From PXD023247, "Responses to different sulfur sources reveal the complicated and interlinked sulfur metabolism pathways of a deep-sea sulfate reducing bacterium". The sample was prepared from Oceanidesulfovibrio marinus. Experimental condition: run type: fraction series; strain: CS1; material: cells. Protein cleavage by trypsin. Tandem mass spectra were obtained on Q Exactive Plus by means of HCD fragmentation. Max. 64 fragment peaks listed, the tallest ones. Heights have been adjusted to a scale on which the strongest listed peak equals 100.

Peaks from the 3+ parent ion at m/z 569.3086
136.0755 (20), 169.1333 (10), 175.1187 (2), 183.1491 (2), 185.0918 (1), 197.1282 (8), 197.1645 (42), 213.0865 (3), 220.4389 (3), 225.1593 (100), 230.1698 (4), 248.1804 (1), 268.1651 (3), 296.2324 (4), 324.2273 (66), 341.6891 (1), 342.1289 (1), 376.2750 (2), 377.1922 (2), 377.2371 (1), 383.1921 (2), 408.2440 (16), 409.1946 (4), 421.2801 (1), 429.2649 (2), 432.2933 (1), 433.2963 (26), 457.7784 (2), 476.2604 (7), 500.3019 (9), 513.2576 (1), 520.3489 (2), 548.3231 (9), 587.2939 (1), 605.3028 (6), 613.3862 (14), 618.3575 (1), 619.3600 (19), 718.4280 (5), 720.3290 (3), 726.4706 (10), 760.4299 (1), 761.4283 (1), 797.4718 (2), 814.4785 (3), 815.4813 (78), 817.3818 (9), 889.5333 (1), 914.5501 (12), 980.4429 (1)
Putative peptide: [+229.1629]-QAAILYPDEPFGR (0.99)
Modified residues: a TMT 6/10/11-plex tag on the N-terminus
Precursor mass error: +0.1 ppm
Intensity explained: 17%
Cleavages seen: 9 of 12
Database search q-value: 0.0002
Measured neutral mass: 1704.904 Da
Identified fragments: Imm-Y 136.0755, y(1) 175.1187, tag ion 230.1698, y(7)^2+ 409.1946, b(2) 429.2649, y(4) 476.2604, b(3) 500.3019, y(5)-H2O 587.2939, y(5) 605.3028, b(4) 613.3862, y(6) 720.3290, b(5) 726.4706, y(7) 817.3818, b(6) 889.5333, y(8) 980.4429